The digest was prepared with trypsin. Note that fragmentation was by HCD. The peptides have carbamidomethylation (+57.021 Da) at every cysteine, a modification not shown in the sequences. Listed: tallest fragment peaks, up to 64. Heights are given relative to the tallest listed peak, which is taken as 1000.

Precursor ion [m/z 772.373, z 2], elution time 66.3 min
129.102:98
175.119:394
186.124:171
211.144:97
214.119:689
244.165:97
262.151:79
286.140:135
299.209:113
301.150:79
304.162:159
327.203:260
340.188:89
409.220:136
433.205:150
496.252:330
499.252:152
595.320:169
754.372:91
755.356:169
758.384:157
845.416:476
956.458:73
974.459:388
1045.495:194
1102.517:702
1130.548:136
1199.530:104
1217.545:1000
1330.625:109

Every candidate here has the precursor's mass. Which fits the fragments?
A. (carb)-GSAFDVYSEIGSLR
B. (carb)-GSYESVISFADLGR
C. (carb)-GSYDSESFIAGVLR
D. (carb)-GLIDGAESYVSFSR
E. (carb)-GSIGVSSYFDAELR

(carb)-GLIDGAESYVSFSR, candidate D.

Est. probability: 0.99
Fragment ions:
175.119 y1+
186.124 a2+
214.119 b2+
262.151 y2+
286.140 internal IDG
299.209 a3+
327.203 b3+
409.220 y3+
496.252 y4+
499.252 b5+
595.320 y5+
758.384 y6+
845.416 y7+
974.459 y8+
1045.495 y9+
1102.517 y10+
1199.530 y11-H2O+
1217.545 y11+
1330.625 y12+